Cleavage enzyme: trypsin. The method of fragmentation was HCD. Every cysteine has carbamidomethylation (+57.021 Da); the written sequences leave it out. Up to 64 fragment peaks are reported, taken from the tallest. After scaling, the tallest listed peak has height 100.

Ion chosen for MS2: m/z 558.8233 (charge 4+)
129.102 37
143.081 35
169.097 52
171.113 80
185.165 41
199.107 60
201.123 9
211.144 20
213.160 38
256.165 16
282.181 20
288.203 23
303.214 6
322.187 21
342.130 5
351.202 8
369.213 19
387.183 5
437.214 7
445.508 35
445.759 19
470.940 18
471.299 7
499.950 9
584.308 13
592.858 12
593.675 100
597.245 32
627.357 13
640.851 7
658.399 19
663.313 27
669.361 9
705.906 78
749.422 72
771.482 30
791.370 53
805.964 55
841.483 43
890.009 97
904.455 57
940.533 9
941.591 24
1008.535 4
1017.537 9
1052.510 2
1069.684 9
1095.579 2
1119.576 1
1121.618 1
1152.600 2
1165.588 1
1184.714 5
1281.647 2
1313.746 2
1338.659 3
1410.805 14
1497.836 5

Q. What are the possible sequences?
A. AALPTPALSPEDKAVLQNLKR
Match probability: 0.99

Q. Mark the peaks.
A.
b(2): 143.081
int. PA: 169.097
int. AV: 171.113
int. VL-28: 185.165
int. PT: 199.107
int. LS: 201.123
int. LP: 211.144
int. VL: 213.160
b(3): 256.165
int. ALP: 282.181
y(2): 303.214
int. PED: 342.130
int. PALS: 369.213
y(12)^3: 470.940
y(8)^2: 471.299
y(13)^3: 499.950
y(10)^2: 592.858
y(16)^3: 593.675
y(17)^3: 627.357
y(5): 658.399
y(12)^2: 705.906
y(13)^2: 749.422
y(6): 771.482
y(14)^2: 805.964
y(15)^2: 841.483
y(16)^2: 890.009
y(17)^2: 940.533
y(8): 941.591
y(9): 1069.684
y(10): 1184.714
y(11): 1313.746
y(12): 1410.805
y(13): 1497.836

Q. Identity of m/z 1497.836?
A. m/z 1497.836 is identified as y(13), representing the last 13 residues (SPEDKAVLQNLKR), charge 1+.

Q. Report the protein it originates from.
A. Tyrosine-protein phosphatase non-receptor type 23 (PTPN23, Q9H3S7), residues 538 to 558.